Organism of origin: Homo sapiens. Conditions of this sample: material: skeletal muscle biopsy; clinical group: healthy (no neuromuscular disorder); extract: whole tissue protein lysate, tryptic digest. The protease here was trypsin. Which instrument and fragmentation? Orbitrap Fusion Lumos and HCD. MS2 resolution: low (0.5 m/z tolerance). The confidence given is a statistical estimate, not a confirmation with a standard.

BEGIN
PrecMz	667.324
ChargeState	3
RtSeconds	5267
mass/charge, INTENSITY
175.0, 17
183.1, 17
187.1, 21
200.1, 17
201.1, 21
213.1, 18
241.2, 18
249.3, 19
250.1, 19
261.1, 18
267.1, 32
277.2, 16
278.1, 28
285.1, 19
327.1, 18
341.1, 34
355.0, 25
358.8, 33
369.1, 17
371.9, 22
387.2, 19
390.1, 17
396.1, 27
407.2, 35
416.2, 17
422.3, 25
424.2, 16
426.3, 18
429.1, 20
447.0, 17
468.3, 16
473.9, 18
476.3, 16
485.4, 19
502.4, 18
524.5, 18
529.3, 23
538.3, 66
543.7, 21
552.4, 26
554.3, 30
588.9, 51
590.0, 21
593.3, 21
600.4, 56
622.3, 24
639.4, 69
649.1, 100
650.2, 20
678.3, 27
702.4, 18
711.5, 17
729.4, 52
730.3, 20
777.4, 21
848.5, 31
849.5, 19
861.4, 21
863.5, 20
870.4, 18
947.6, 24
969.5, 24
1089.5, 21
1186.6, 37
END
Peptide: NYEFFLPDNMEALQIR, almost certain
PTMs: none | Theoretical neutral mass: 1998.9509 Da | Matched intensity: 23% | Bond coverage: 10 of 15 | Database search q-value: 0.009 | From protein: 6-phosphofructo-2-kinase/fructose-2,6-bisphosphatase 1 (PFKFB1, P16118) | Residues: 90-105 | Species: Homo sapiens | Order not fixed by the main ion series: N1-Y2, F5-L6, D8-M10, Q14-I15
Fragment annotation:
y5	600.4
y6	729.4
y10	1186.6
b3	407.2
b4	554.3
b2	278.1
y4	529.3
y9	1089.5
y6 13C	730.3
b2-NH3	261.1
y1	175.0
y3	416.2
b3-NH3	390.1